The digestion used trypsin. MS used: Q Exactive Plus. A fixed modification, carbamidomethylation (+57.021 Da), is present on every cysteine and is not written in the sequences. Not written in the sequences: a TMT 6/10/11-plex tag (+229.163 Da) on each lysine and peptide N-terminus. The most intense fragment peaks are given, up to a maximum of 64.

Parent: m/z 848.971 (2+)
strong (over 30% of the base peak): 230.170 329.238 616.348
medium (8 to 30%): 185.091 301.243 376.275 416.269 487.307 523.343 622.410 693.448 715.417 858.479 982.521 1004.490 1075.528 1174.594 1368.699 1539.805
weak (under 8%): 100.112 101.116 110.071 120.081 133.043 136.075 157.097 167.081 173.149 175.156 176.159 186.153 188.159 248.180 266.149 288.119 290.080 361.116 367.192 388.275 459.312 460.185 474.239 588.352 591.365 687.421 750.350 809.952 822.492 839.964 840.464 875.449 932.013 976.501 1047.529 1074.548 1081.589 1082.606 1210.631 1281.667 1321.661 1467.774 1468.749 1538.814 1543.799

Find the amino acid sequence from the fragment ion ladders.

Precursor m/z 848.971 at 2+ works out to 1695.927 Da neutral mass.

The y-ion series, read from the C-terminus, with a start of 19.018 (water plus a proton):
y1 376.275: +357.257 = K(+229.16)
y2 523.343: +147.068 = F
y3 622.410: +99.067 = V
y4 693.448: +71.038 = A
y5 822.492: +129.044 = E
y6 982.521: +160.029 = C(+57.02)
y7 1081.589: +99.068 = V
y8 1210.631: +129.042 = E
y9 1281.667: +71.036 = A
y10 1368.699: +87.032 = S
The last y ion falls 328.24 short of MH+, which corresponds to V with the terminal +229.16

Take a proton (1.007) as the start and read the b series from the N-terminus:
b1 329.238: +328.231 = V with the terminal +229.16
b2 416.269: +87.031 = S
b3 487.307: +71.038 = A
b4 616.348: +129.041 = E
b5 715.417: +99.069 = V
b6 875.449: +160.032 = C(+57.02)
b7 1004.490: +129.041 = E
b8 1075.528: +71.038 = A
b9 1174.594: +99.066 = V
b10 1321.661: +147.067 = F
Remaining mass between the last b ion and MH+ - H2O: 357.26 = K(+229.16)

matched_peptide = VSAEVCEAVFK; calculated_mass = 1695.927 Da.

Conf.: almost certain, 99%
Assignments: 230.170 [tag ion], 616.348 [b(4)], 329.238 [b(1)], 376.275 [y(1)], 523.343 [y(2)], 301.243 [a(1)], 1075.528 [b(8)], 1004.490 [b(7)], 416.269 [b(2)], 715.417 [b(5)], 1174.594 [b(9)], 982.521 [y(6)], 693.448 [y(4)], 1368.699 [y(10)], 622.410 [y(3)], 487.307 [b(3)], 1081.589 [y(7)], 875.449 [b(6)], 588.352 [a(4)], 120.081 [F immonium], 361.116 [int. CEA], 840.464 [parent-H2O 2+ isotope], 459.312 [a(3)], 822.492 [y(5)], 1210.631 [y(8)], 839.964 [parent-H2O 2+], 976.501 [a(7)], 133.043 [C(cam) immonium], 290.080 [int. CE], 1321.661 [b(10)], 288.119 [int. SAE], 460.185 [int. AEVC], 1281.667 [y(9)], 1047.529 [a(8)], 388.275 [a(2)], 687.421 [a(5)]